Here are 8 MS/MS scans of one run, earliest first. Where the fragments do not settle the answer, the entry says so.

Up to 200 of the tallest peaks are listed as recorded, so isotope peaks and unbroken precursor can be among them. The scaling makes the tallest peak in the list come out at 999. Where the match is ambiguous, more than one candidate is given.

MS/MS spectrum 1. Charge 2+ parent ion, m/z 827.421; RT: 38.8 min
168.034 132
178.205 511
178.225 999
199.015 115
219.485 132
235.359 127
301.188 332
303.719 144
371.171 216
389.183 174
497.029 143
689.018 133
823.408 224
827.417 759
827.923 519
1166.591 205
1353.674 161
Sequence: TTWVTK[+114.0429]HAAENPGK (confidence 90%)
Ion assignments: [(301.188, "y3"), (371.171, "b3-18"), (389.183, "b3"), (823.408, "y8"), (1166.591, "y10"), (1353.674, "b11")]

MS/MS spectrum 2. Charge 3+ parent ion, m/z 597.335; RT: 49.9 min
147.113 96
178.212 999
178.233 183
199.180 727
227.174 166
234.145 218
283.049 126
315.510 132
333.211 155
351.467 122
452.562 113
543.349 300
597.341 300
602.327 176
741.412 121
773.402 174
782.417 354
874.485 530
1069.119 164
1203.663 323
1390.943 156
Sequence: IISTTASK[+114.0429]TETPIVSK (confidence 90%)
Ion assignments: [(147.113, "y1"), (199.180, "a2"), (227.174, "b2"), (234.145, "y2"), (333.211, "y3"), (543.349, "y5"), (602.327, "y10(2+)"), (773.402, "y14-18(2+)"), (782.417, "y14(2+)"), (874.485, "y8"), (1203.663, "y10")]

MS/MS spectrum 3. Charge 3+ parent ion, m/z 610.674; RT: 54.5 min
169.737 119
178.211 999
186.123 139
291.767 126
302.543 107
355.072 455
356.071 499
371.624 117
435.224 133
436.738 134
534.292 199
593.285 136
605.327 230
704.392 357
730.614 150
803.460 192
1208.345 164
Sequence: SQGK[+114.0429]VLQATVVAVGSGSK (confidence 90%)
Ion assignments: [(435.224, "y5"), (534.292, "y6"), (605.327, "y7"), (704.392, "y8"), (803.460, "y9")]

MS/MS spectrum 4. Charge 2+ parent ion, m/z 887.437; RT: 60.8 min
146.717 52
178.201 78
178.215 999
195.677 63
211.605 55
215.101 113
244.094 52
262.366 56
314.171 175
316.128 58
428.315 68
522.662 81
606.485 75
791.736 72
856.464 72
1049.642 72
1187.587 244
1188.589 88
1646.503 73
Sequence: DVVIC[+57.0215]PDASLEDAK[+114.0429]K (confidence 55%); else DVVIC[+57.0215]PDASLEDAKK[+114.0429] (confidence 5%); else other (confidence 40%)
Ion assignments, taking the likeliest candidate: [(215.101, "b2"), (314.171, "b3"), (1187.587, "y10"), (1188.589, "y10 iso1")]

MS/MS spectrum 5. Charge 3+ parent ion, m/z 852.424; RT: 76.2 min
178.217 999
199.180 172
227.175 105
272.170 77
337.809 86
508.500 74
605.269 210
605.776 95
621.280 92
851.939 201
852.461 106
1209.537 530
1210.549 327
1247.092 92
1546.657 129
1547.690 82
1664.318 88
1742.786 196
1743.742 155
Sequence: LLSGLSK[+114.0429]PVSSYPNTFEWQC[+57.0215]K (confidence 90%)
Ion assignments: [(199.180, "a2"), (227.175, "b2"), (605.269, "y9(2+)"), (621.280, "y4"), (1209.537, "y9"), (1210.549, "y9 iso1"), (1546.657, "y12"), (1742.786, "y14")]

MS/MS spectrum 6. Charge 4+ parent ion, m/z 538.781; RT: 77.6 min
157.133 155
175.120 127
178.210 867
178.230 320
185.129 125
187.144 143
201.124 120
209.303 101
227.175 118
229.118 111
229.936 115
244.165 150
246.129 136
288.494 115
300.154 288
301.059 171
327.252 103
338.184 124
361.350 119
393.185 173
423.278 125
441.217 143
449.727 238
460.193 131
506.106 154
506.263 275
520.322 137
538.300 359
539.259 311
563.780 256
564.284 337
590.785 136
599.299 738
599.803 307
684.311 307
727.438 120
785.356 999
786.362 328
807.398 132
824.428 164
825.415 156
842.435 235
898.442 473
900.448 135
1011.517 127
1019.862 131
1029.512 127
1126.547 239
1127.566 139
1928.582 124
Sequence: QEK[+114.0429]ALSAIADLLTNEHER (confidence 99%)
Ion assignments: [(157.133, "int. AL-28"), (175.120, "y1"), (185.129, "int. AL"), (201.124, "int. LS"), (227.175, "int. LL"), (229.118, "int. DL"), (300.154, "y7(3+)"), (393.185, "y6(2+)"), (441.217, "y3"), (449.727, "y7(2+)"), (506.263, "y8(2+)"), (563.780, "y9(2+)"), (564.284, "y9(2+) iso1"), (590.785, "y10-17(2+)"), (599.299, "y10(2+)"), (599.803, "y10(2+) iso1"), (684.311, "y5"), (785.356, "y6"), (786.362, "y6 iso1"), (824.428, "b7-18"), (825.415, "b7-17"), (842.435, "b7"), (898.442, "y7"), (1011.517, "y8"), (1126.547, "y9")]

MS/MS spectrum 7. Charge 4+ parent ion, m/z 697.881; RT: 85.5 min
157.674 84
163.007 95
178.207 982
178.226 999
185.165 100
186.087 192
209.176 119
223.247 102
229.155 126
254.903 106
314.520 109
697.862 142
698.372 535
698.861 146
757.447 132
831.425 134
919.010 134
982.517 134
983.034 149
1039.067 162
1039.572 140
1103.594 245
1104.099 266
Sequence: GQNALVELQTQRPIALELYK[+114.0429]DFK (confidence 45%); else GQNALVELQTQRPIALELYKDFK[+114.0429] (confidence 15%); else other (confidence 40%)
Ion assignments, taking the likeliest candidate: [(186.087, "b2"), (982.517, "y15(2+)"), (1039.067, "y16(2+)"), (1039.572, "y16(2+) iso1"), (1103.594, "y17(2+)"), (1104.099, "y17(2+) iso1")]

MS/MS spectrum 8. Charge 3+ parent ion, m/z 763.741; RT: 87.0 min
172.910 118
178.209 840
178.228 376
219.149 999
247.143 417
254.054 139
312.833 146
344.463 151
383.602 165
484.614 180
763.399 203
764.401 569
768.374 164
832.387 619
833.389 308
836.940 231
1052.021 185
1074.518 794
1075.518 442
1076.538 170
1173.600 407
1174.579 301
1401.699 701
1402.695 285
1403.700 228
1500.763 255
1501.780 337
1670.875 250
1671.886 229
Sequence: VFSATLGLVDIVK[+114.0429]GTNSYYK (confidence 90%)
Ion assignments: [(219.149, "a2"), (247.143, "b2"), (832.387, "y7"), (833.389, "y7 iso1"), (1074.518, "y8"), (1075.518, "y8 iso1"), (1173.600, "y9"), (1401.699, "y11"), (1402.695, "y11 iso1"), (1403.700, "y11 iso2"), (1500.763, "y12"), (1670.875, "y14"), (1671.886, "y14 iso1")]

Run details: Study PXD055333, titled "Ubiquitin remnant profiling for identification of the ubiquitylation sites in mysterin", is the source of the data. Organism of origin: Homo sapiens. Recorded for this sample: strain: HEK293T; material: cells; genotype: mysterin wild type overexpression; extract: K-ε-GG ubiquitin remnant peptide enrichment. Peptides were produced with trypsin as the protease. Spectra were acquired by HCD fragmentation; the instrument was Orbitrap Fusion Lumos.